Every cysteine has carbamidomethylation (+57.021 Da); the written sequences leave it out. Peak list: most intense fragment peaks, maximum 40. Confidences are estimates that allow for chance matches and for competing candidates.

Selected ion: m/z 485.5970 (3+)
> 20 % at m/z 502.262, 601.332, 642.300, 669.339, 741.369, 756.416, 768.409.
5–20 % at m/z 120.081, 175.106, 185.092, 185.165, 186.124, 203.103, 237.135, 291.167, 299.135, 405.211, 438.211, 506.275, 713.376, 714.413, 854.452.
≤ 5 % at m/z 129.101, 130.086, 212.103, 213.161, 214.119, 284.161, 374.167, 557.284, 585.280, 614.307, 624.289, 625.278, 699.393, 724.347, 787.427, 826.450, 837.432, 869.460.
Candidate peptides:
* VHSNFGVLVPNSGK (prob. 99%)
Modified residues: none | Elemental formula: C65H103N19O19 | Theoretical neutral mass: 1453.7678 Da | Cleavages seen: 9 of 13 | Protein match: Protein 4.1 homolog isoform X1 (LOC113494423, A0A7E5VJS5) | Organism: Trichoplusia ni | Observed mass: 1453.769 Da
Peak identities: 120.08 Imm-F | 129.10 y1-H2O | 130.09 y1-NH3 | 185.17 internal VL-CO | 186.12 y2-H2O | 212.10 internal PN | 213.16 internal VL | 237.14 b2 | 291.17 y3 | 299.14 internal PNS | 405.21 y4 | 438.21 b4 | 502.26 y5 | 557.28 a5 | 585.28 b5 | 601.33 y6 | 614.31 a6 | 624.29 b6-H2O | 625.28 b6-NH3 | 642.30 b6 | 713.38 a7 | 714.41 y7 | 724.35 b7-NH3 | 741.37 b7 | 837.43 b8-NH3 | 854.45 b8

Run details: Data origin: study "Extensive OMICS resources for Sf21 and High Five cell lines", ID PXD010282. The study's record names Spodoptera frugiperda and Trichoplusia ni. Sample details: strain: High Five; material: cells; extract: tryptic peptides, high pH reversed-phase prefractionated; method: MaxQuant Andromeda peak list, HCD FTMS. Digestion enzyme: trypsin. These are deconvoluted peaks, so an ion of higher charge, the precursor included, can appear at its 1+ m/z.